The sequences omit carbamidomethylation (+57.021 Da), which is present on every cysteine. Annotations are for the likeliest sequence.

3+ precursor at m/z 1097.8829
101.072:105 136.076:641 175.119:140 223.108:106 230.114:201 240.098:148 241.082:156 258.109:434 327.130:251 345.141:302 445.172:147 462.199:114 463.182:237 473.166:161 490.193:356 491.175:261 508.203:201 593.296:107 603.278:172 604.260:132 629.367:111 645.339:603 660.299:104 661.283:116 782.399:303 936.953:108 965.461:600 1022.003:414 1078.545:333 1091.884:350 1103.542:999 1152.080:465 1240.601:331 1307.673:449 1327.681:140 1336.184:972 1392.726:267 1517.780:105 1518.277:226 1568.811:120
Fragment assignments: 175.119 y1 | 645.339 y5 | 782.399 y6 | 1103.542 y9 | 1240.601 y10 | 936.953 y16(2+) | 965.461 y17(2+) | 1022.003 y18(2+) | 1078.545 y19(2+) | 1152.080 y20(2+) | 1307.673 y23(2+) | 1336.184 y24(2+) | 1392.726 y25(2+) | 1517.780 y27(2+) | 258.109 b2 | 345.141 b3 | 508.203 b4 | 1327.681 y24-17(2+) | 240.098 b2-18 | 241.082 b2-17 | 327.130 b3-18 | 490.193 b4-18 | 491.175 b4-17 | 603.278 b5-18 | 604.260 b5-17 | 660.299 b6-18 | 661.283 b6-17 | 101.072 a1 | 230.114 a2 | 1091.884 p-18(3+) | 136.076 Y immonium | 1518.277 y27(2+) iso1
Shortlist:
1. QESYLGPTLFLLGGNSQFVHPSHHPEIMR 0.99
Calculated mass: 3290.6295 Da; Matched intensity: 90%; Backbone bonds with an ion: 15 of 28; Measured neutral mass: 3290.627 Da; Stretches of unproven order: Q1-E2, P7-L9, G14-V19, P21-H23, P25-M28

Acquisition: Source species: Homo sapiens. Experimental condition: material: bladder tissue; method: LC-MS/MS, Q Exactive HF. Proteolysis was carried out with trypsin. The data were collected using HCD fragmentation.